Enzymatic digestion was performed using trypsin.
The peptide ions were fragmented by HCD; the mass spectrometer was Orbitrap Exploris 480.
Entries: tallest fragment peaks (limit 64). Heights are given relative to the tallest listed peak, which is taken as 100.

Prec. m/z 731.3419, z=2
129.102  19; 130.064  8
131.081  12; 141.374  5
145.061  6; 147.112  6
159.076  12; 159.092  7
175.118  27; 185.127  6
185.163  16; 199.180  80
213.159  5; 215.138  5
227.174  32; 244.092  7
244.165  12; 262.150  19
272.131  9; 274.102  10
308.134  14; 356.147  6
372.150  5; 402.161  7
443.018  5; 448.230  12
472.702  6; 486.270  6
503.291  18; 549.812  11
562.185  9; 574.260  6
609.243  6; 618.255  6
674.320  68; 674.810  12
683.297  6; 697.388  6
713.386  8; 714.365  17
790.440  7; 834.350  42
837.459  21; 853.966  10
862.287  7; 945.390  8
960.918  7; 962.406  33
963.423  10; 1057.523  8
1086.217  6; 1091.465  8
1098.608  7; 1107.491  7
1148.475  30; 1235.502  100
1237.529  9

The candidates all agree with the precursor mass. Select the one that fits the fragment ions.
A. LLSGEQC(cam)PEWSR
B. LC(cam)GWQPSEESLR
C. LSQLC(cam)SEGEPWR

Result: A, LLSGEQC(cam)PEWSR. The counts of b and y ions that match are 10 for A, 2 for B and 2 for C.

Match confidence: confident
Peak annotations: 175.118 is y1 | 262.150 is y2 | 448.230 is y3 | 674.320 is y5 | 834.350 is y6 | 962.406 is y7 | 1148.475 is y9 | 1235.502 is y10 | 618.255 is y10(2+) | 227.174 is b2 | 945.390 is y7-17 | 472.702 is y7-18(2+) | 609.243 is y10-18(2+) | 199.180 is a2 | 145.061 is int(SG) | 274.102 is int(SGE) | 402.161 is int(SGEQ) | 159.092 is imm. W